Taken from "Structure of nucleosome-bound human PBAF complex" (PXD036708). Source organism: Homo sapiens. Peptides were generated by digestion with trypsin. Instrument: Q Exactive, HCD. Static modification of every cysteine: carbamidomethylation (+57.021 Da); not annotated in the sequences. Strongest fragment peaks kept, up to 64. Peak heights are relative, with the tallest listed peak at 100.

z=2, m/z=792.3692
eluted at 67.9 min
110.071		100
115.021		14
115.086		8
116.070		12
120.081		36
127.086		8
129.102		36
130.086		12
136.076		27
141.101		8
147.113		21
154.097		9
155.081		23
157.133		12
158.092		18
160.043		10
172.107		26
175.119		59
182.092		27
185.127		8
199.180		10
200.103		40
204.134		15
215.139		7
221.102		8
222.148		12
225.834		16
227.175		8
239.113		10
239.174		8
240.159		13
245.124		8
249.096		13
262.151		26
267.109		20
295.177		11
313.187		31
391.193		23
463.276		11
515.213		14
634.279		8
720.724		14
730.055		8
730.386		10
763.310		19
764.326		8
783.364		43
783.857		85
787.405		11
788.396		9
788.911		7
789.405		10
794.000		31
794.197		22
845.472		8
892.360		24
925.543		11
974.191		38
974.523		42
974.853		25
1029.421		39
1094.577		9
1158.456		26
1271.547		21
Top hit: QAILEHEEQDESR (99%)
Error: +1.0 ppm
Share of listed intensity explained: 54%
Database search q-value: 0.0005
Protein: SWI/SNF-related matrix-associated actin-dependent regulator of chromatin subfamily A member 4 (SMARCA4, P51532)
Protein's organism: Homo sapiens
Observed mass: 1582.724 Da
Stretches of unproven order: Q1-A2, Q9-D10
Fragment annotation: 110.071 imm. H, 157.133 int. AI-CO, 158.092 y1-NH3, 172.107 a2, 175.119 y1, 182.092 b2-H2O, 185.127 int. AI, 199.180 int. IL-CO, 200.103 b2, 227.175 int. IL, 239.113 int. EH-CO, 245.124 y2-NH3, 249.096 int. EH-H2O, 262.151 y2, 267.109 int. EH, 295.177 b3-H2O, 313.187 b3, 391.193 y3, 515.213 y8++, 634.279 y5, 783.364 precursor-H2O++, 783.857 precursor-NH3++, 892.360 y7, 1029.421 y8, 1158.456 y9, 1271.547 y10